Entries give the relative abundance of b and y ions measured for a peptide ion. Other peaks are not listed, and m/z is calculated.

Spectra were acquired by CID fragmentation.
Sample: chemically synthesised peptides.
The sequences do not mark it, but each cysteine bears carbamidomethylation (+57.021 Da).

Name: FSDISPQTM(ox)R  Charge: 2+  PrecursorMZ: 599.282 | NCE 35
175.119  2 y1,
235.108  4 b2,
322.154  3 y2,
324.660  3 y5 2+,
350.135  23 b3,
368.176  5 y6 2+,
423.202  4 y3,
424.718  3 y7 2+,
463.219  18 b4,
482.232  8 y8 2+,
525.748  5 y9 2+,
550.251  24 b5,
551.261  11 y4,
647.304  2 b6,
648.313  70 y5,
735.345  100 y6,
775.362  2 b7,
848.429  10 y7,
876.410  1 b8,
963.456  11 y8,
1023.445  4 b9,
1050.488  2 y9

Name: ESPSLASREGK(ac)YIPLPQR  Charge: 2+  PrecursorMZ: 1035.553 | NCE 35
400.230  7 y3,
401.167  3 b4,
513.314  2 y4,
592.799  1 b11 2+,
610.367  29 y5,
674.331  2 b12 2+,
723.451  9 y6,
743.412  3 y12 2+,
778.931  4 y13 2+,
828.421  6 b8,
835.941  4 b15 2+,
878.989  2 y15 2+,
884.467  1 b16 2+,
886.515  7 y7,
927.515  13 y16 2+,
957.464  11 b9,
971.031  100 y17 2+,
1014.485  5 b10,
1056.620  3 y8,
1113.641  18 y9,
1184.591  3 b11,
1242.684  12 y10,
1347.654  5 b12,
1460.738  18 b13,
1557.791  1 b14,
1670.875  10 b15,
1895.986  4 b17

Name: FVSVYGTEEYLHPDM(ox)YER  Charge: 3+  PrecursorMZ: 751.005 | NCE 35
247.144  4 b2,
334.176  1 b3,
482.203  1 y7 2+,
596.308  2 b5,
620.277  2 y9 2+,
684.798  2 y10 2+,
799.843  5 y12 2+,
819.378  2 b14 2+,
826.340  2 y6,
828.354  32 y13 2+,
909.886  52 y14 2+,
959.420  10 y15 2+,
963.399  2 y7,
1002.936  100 y16 2+,
1052.470  2 y17 2+

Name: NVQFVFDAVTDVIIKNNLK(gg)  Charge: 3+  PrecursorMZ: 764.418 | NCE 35
261.156  4 y1,
342.177  7 b3,
374.240  2 y2,
488.283  1 y3,
489.246  7 b4,
528.332  1 y8 2+,
588.314  5 b5,
602.326  4 y4,
636.370  3 y10 2+,
685.904  4 y11 2+,
721.422  4 y12 2+,
730.421  9 y5,
735.382  3 b6,
778.936  4 y13 2+,
843.505  7 y6,
852.470  22 y14 2+,
902.004  33 y15 2+,
921.446  1 b8,
956.589  3 y7,
959.507  2 b17 2+,
975.538  63 y16 2+,
1016.049  11 b18 2+,
1020.515  2 b9,
1039.568  100 y17 2+,
1055.657  2 y8

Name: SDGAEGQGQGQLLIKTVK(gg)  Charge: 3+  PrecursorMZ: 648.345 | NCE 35
203.066  8 b2,
260.088  7 b3,
261.156  2 y1,
331.125  9 b4,
408.271  4 y6 2+,
460.167  11 b5,
461.272  3 y3,
464.813  3 y7 2+,
517.189  4 b6,
528.842  2 y8 2+,
557.353  17 y9 2+,
589.367  20 y4,
702.269  27 b8,
713.922  14 y12 2+,
741.881  1 b15 2+,
742.433  100 y13 2+,
792.405  1 b16 2+,
806.954  84 y14 2+,
815.535  26 y6,
830.328  5 b9,
841.939  17 b17 2+,
870.984  68 y16 2+,
887.349  3 b10,
928.619  10 y7,
1015.408  6 b11,
1113.699  3 y9,
1128.492  4 b12,
1241.576  2 b13

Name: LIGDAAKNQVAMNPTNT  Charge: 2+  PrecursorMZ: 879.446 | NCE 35
335.156  2 y3,
399.224  2 b4,
432.209  65 y4,
470.261  3 b5,
541.298  10 b6,
546.252  47 y5,
606.824  1 b12 2+,
644.819  1 y12 2+,
663.845  3 b13 2+,
669.393  12 b7,
677.292  22 y6,
680.338  4 y13 2+,
712.372  6 b14 2+,
737.851  3 y14 2+,
748.329  43 y7,
762.896  16 b15 2+,
766.362  12 y15 2+,
783.436  5 b8,
819.917  52 b16 2+,
822.904  2 y16 2+,
847.398  27 y8,
911.495  17 b9,
975.456  5 y9,
1010.563  76 b10,
1081.600  33 b11,
1089.499  10 y10,
1212.641  94 b12,
1217.594  9 y11,
1288.631  5 y12,
1326.683  100 b13,
1359.669  5 y13,
1524.784  1 b15

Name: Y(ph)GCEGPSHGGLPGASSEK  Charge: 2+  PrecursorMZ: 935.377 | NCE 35
301.058  1 b2,
363.187  2 y3,
450.219  8 y4,
461.089  7 b3,
521.257  3 y5,
578.278  4 y6,
590.132  3 b4,
640.815  10 y14 2+,
647.153  2 b5,
675.331  93 y7,
705.336  4 y15 2+,
710.771  2 b14 2+,
754.287  2 b15 2+,
785.352  8 y16 2+,
788.415  8 y8,
813.862  5 y17 2+,
831.238  3 b7,
845.436  6 y9,
862.325  5 b17 2+,
902.458  34 y10,
968.297  16 b8,
1025.318  6 b9,
1039.517  10 y11,
1082.340  9 b10,
1126.549  2 y12,
1195.424  100 b11,
1223.601  14 y13,
1280.623  24 y14,
1292.477  2 b12,
1349.498  4 b13,
1409.666  2 y15,
1420.535  14 b14,
1507.567  2 b15,
1723.642  3 b17